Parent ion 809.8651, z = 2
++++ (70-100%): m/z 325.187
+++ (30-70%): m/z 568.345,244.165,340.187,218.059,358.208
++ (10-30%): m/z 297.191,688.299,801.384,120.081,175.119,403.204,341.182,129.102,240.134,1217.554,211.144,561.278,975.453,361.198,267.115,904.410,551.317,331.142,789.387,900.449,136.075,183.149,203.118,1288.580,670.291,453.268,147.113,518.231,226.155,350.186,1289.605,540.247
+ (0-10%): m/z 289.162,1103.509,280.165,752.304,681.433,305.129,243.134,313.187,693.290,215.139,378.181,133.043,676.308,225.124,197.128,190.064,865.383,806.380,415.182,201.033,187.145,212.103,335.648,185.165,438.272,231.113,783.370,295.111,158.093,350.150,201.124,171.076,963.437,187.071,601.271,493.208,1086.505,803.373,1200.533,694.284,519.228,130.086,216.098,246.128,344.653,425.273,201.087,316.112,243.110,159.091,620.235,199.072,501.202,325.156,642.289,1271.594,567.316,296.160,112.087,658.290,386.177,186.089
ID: GC(+57.02)LANQADLDAEWR, probability 0.99
Monoisotopic mass: 1617.7206 Da | Precursor error: -3.0 ppm | Explained intensity: 22% | Bonds covered: 11 of 13 | Source protein: Glypican-1 (GPC1, P35052) | Taxon: Homo sapiens
Ion assignments: immonium R-NH3 at 112.09, immonium C(cam) at 133.04, y1-NH3 at 158.09, immonium W at 159.09, y1 at 175.12, a2 at 190.06, b2 at 218.06, int. DAE at 316.11, b3 at 331.14, y2 at 361.20, int. ADLD at 415.18, y4 at 561.28, y5-H2O at 658.29, y5 at 676.31, y6 at 789.39, y7 at 904.41, y8 at 975.45, y9 at 1103.51, y10-NH3 at 1200.53, y10 at 1217.55, y11 at 1288.58

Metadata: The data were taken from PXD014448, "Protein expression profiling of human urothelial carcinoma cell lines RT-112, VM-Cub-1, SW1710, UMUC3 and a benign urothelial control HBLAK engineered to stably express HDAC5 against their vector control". Sample origin: Homo sapiens. Sample details: strain: HBLAK; material: cultured cells; genotype: empty vector control; health: benign urothelial; medium: CnT-Prime epithelial culture medium. The sample was digested using trypsin. Instrument: Q Exactive, HCD.